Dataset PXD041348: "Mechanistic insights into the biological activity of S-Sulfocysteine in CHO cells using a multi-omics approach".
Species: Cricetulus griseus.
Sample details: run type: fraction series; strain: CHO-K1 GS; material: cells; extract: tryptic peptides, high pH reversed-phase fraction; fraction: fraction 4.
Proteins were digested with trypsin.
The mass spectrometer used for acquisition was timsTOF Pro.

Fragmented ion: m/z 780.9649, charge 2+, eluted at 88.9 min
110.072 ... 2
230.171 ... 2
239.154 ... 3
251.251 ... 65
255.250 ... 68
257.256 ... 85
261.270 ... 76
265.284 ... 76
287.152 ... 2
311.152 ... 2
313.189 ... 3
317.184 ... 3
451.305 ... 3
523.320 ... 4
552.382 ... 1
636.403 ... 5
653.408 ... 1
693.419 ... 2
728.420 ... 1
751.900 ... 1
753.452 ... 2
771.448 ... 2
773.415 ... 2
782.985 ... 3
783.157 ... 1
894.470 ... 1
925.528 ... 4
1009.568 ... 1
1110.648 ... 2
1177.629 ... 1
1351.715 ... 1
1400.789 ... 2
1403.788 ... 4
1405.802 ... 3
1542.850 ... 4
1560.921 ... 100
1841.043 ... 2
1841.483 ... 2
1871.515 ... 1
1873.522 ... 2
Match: [TMTpro]-FAIGSQTTK[TMTpro]
Certainty: 0.70
Next best: other, probability 0.30
Fragment ions:
523.32	b2
636.40	b3
653.41	y3
693.42	b4
925.53	y6
1009.57	b7
1560.92	parent